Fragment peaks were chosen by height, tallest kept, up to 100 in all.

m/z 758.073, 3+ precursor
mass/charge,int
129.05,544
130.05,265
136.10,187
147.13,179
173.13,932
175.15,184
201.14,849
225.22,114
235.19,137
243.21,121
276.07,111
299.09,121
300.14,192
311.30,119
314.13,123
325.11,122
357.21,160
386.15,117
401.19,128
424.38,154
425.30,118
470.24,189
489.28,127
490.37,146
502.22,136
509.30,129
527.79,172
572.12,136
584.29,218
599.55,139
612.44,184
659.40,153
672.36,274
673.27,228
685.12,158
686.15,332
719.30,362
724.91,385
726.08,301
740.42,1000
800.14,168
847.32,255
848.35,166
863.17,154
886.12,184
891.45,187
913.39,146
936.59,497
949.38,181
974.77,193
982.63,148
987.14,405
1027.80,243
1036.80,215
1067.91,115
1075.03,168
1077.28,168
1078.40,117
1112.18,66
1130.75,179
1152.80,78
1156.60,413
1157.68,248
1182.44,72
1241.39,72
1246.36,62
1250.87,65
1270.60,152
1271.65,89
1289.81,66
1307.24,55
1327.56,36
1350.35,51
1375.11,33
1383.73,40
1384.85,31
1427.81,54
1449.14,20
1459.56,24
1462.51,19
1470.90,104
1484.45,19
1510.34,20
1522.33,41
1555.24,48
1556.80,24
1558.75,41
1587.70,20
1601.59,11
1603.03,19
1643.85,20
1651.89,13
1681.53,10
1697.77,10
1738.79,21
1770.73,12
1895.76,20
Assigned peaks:
147.13 → y1
847.32 → y8
1156.60 → y11
386.15 → y11 3+
1270.60 → y12
1383.73 → y13
1470.90 → y14
936.59 → y18 2+
987.14 → y19 2+
1036.80 → y20 2+
201.14 → b2
300.14 → b3
401.19 → b4
129.05 → y1-H2O
243.21 → y2-NH3
173.13 → a2
424.38 → y8 2+ or y12 3+
848.35 → y8 M+1
1157.68 → y11 M+1
1271.65 → y12 M+1
1384.85 → y13 M+1
Rank 1: TVVTGSQESLNPLVEKGDASIK, 0.98
Mods: none
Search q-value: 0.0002
Species: Xenopus laevis
Neutral mass: 2271.197 Da
Residues the ladder does not order: T1-V2, G5-E8, P12-V14, E15-I21

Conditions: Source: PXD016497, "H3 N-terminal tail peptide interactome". Taxon: Xenopus laevis. Recorded for this sample: material: egg extract; extract: biotinylated H3.3 N-terminal tail peptide pull-down, streptavidin beads. Proteins were proteolysed with trypsin. For these measurements the instrument was Orbitrap Fusion and fragmentation was done by HCD. Fragments were measured at unit resolution, so match them within 0.5 m/z.